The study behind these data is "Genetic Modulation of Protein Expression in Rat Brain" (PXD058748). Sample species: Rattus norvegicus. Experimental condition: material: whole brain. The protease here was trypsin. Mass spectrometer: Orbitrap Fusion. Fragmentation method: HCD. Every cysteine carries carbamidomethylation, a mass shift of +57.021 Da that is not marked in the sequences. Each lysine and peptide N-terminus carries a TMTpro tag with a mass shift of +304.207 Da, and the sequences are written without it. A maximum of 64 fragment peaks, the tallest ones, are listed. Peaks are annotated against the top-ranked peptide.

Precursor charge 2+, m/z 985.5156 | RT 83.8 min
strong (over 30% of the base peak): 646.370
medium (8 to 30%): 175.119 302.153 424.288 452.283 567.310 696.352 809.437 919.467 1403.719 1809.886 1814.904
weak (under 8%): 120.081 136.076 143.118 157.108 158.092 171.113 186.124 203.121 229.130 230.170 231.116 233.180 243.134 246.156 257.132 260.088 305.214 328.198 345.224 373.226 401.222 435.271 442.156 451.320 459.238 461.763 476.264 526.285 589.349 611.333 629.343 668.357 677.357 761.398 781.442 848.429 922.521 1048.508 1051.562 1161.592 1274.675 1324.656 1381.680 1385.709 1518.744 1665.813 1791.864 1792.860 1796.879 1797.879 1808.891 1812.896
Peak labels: 175.119 = y1 +R, 246.156 = y2 +A, 345.224 = y3 +V, 476.264 = y4 +M, 589.349 = y5 +I, 646.370 = y6 +G, 761.398 = y7 +D, 848.429 = y8 +S, 919.467 = y9 +A, 1048.508 = y10 +E, 1161.592 = y11 +L, 1274.675 = y12 +I, 1403.719 = y13 +E, 1518.744 = y14 +D, 452.283 = b1 +F, 567.310 = b2 +D, 696.352 = b3 +E, 809.437 = b4 +I, 922.521 = b5 +L, 1051.562 = b6 +E, 1324.656 = b9 +ASD, 1381.680 = b10 +G, 157.108 = y1-H2O, 158.092 = y1-NH3, 229.130 = y2-NH3, 328.198 = y3-NH3, 459.238 = y4-NH3, 629.343 = y6-NH3, 1385.709 = y13-H2O, 424.288 = a1, 668.357 = a3, 781.442 = a4, 143.118 = int. GI-CO, 171.113 = int. GI, 203.121 = int. MV-CO, 231.116 = int. MV, 243.134 = int. EI, 260.088 = int. SDG, 302.153 = int. GIM, 401.222 = int. GIMV, 120.081 = imm F, 305.214 = tag ion
Candidate: FDEILEASDGIMVAR
Probability correct: 99%
Mods: only the fixed ones | Mass error: +0.8 ppm | Matched intensity: 82% | Neutral mass: 1969.017 Da | Residues the ladder does not order: none